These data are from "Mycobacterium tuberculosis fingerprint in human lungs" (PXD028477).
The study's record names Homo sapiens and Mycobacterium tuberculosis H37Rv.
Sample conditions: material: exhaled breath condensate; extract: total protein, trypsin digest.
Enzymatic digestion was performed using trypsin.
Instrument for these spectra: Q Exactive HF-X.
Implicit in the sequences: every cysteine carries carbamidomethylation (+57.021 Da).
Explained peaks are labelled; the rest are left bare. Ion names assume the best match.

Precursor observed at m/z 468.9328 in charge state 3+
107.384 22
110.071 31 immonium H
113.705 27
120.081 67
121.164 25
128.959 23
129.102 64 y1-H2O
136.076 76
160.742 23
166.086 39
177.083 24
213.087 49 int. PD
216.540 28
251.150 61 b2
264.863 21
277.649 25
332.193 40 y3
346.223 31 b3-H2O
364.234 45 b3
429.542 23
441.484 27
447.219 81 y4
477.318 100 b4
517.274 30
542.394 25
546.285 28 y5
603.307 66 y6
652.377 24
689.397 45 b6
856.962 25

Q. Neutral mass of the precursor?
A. With 1.00728 as the proton mass, (m/z − 1.00728) × 3 = 1403.777 Da.

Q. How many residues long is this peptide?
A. Residues: 13.

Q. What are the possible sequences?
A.
  HLIIPDLGVDGQK, confident, 99%

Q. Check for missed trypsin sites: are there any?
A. Zero missed sites.

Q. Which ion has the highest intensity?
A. The ion at m/z 477.318 is b4, corresponding to the first 4 residues (HLII), charge 1+.

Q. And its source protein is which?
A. Probable adenylyltransferase/sulfurtransferase MoeZ (moeZ, P9WMN7, Mycobacterium tuberculosis), residues 26 to 38.

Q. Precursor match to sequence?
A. The calculated m/z comes out at 468.9330, for an error of -0.5 ppm.